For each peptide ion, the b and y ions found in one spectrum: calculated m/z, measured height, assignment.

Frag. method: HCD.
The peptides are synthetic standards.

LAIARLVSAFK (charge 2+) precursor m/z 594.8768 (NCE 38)
147.113 89 y1
185.128 33 b2
294.181 57 y2
298.213 8 b3
319.721 2 b6++
365.218 10 y3
369.250 4 b4
369.255 4 b7++
412.771 3 b8++
446.274 1 y8++
448.290 1 b9++
452.250 19 y4
502.816 10 y9++
525.351 23 b5
538.335 14 y10++
551.319 3 y5
638.435 15 b6
664.403 4 y6
737.503 21 b7
820.504 5 y7
824.535 37 b8
891.541 23 y8
895.572 100 b9
1004.625 25 y9
1042.641 32 b10
1075.662 18 y10

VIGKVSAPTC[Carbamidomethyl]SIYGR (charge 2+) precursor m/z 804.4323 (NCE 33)
175.119 5 y1
213.160 12 b2
232.140 3 y2
270.181 3 b3
395.204 5 y3
398.276 14 b4
477.229 3 y8++
497.345 26 b5
508.288 2 y4
584.377 5 b6
595.320 3 y5
655.414 7 b7
669.845 8 y12++
698.356 13 y13++
754.898 4 y14++
856.398 3 y7
953.451 84 y8
1024.488 27 y9
1111.520 100 y10
1210.589 59 y11
1338.683 1 y12
1395.705 17 y13

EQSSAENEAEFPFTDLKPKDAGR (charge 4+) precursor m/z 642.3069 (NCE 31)
175.119 3 y1
258.108 4 b2
303.178 10 y3
322.180 4 y6++
418.204 2 y4
442.769 4 y8++
448.914 23 y12+++
497.937 7 y13+++
500.283 2 y9++
503.210 3 b5
546.299 3 y5
550.807 10 y10++
624.341 15 y11++
632.252 5 b6
643.352 58 y6
672.867 100 y12++
746.401 36 y13++
771.447 5 y7
810.923 19 y14++
846.441 14 y15++
875.338 4 b8
884.531 4 y8
999.558 4 y9
1075.417 4 b10

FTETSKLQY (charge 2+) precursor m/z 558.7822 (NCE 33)
182.081 69 y1
249.123 100 b2
310.140 20 y2
378.166 7 b3
404.216 2 b7++
423.224 13 y3
468.245 5 b8++
479.214 9 b4
485.248 4 y8++
551.319 35 y4
566.246 4 b5
638.351 55 y5
694.341 5 b6
739.398 85 y6
807.425 14 b7
868.441 76 y7
935.483 9 b8
969.489 31 y8

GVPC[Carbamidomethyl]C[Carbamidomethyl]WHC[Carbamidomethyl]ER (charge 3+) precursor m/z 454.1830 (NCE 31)
157.097 18 b2
175.119 33 y1
301.129 8 y4++
304.162 13 y2
464.192 45 y3
474.184 21 y6++
554.200 100 y7++
601.251 57 y4
602.726 51 y8++
787.330 41 y5
947.361 39 y6
1107.392 21 y7

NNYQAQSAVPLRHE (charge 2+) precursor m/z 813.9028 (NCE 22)
229.093 10 b2
285.119 9 y2
392.156 12 b3
411.235 9 y7++
441.220 7 y3
520.215 7 b4
591.252 9 b5
651.357 100 y5
699.860 13 y12++
740.376 16 b13++
750.426 13 y6
756.881 6 y13++
821.463 7 y7
877.380 5 b8
908.495 17 y8
976.448 21 b9
1036.553 16 y9
1107.591 14 y10
1235.649 8 y11

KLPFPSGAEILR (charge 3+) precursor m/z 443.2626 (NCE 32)
175.119 49 y1
201.147 1 y3++
242.186 11 b2
288.203 39 y2
292.184 1 b5++
339.239 10 b3
364.211 4 b7++
401.287 72 y3
421.740 17 y8++
486.307 79 b4
530.330 90 y4
601.367 32 y5
658.388 94 y6
670.392 1 b6
727.414 34 b7
745.420 100 y7
798.451 4 b8
842.473 24 y8
927.493 4 b9
989.541 1 y9

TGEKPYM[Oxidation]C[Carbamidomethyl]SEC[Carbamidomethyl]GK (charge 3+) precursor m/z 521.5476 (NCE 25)
147.113 4 y1
159.076 32 b2
204.134 4 y2
288.119 6 b3
364.165 9 y3
370.639 10 y6++
412.186 31 b7++
444.156 10 y7++
492.202 3 b8++
493.208 19 y4
513.267 5 b5
574.214 19 y9++
580.240 26 y5
638.262 24 y10++
676.330 13 b6
702.783 60 y11++
731.294 100 y12++
740.270 44 y6
823.365 4 b7
1147.422 9 y9

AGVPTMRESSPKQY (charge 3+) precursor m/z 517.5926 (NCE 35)
129.066 20 b2
182.081 56 y1
228.134 31 b3
268.147 3 y4++
310.140 40 y2
438.235 9 y3
535.287 22 y4
563.271 84 y9++
613.795 41 y10++
622.320 5 y5
662.322 100 y11++
685.348 4 b13++
709.352 3 y6
740.367 6 y13++
838.394 5 y7
1125.536 4 y9

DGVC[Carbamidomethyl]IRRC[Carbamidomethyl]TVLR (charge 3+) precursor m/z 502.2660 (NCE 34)
173.056 19 b2
175.119 100 y1
272.124 13 b3
288.203 12 y2
324.679 2 y5++
387.271 10 y3
402.729 20 y6++
429.224 14 b7++
432.155 5 b4
480.780 5 y7++
488.319 10 y4
509.239 4 b8++
537.322 5 y8++
559.763 10 b9++
617.337 18 y9++
648.350 12 y5
665.840 22 b11++
695.382 2 y11++
701.340 3 b6

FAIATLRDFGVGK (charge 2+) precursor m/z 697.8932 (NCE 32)
147.113 23 y1
204.134 100 y2
219.113 89 b2
303.203 13 y3
332.197 30 b3
360.224 16 y4
403.234 6 b4
496.780 6 y9++
504.282 4 b5
507.293 35 y5
518.285 1 b9++
532.298 21 y10++
546.795 1 b10++
588.840 65 y11++
617.366 1 b6
622.320 6 y6
624.359 32 y12++
773.467 5 b7
778.421 14 y7
888.494 37 b8
891.505 21 y8
992.552 54 y9
1035.562 9 b9
1063.589 99 y10
1092.584 34 b10
1176.674 39 y11
1191.652 44 b11
1247.711 10 y12
1248.674 23 b12

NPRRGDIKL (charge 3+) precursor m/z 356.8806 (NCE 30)
132.102 12 y1
260.197 4 y2
262.656 1 b4++
348.680 100 b6++
373.281 1 y3
405.222 12 b7++
469.270 28 b8++
477.796 1 y8++
524.305 1 b4
696.354 1 b6
809.438 1 b7

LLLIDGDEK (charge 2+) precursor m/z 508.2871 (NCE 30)
147.113 7 y1
227.175 65 b2
276.155 10 y2
340.259 12 b3
391.182 2 y3
395.203 3 y7++
448.204 15 y4
451.745 2 y8++
563.231 32 y5
676.315 44 y6
789.399 100 y7
902.483 16 y8

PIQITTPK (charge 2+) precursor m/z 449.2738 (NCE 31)
147.113 10 y1
211.144 39 b2
244.166 51 y2
339.203 28 b3
344.205 1 y6++
345.213 13 y3
400.747 2 y7++
446.261 15 y4
452.287 5 b4
553.334 3 b5
559.345 30 y5
654.382 3 b6
687.404 100 y6
800.488 37 y7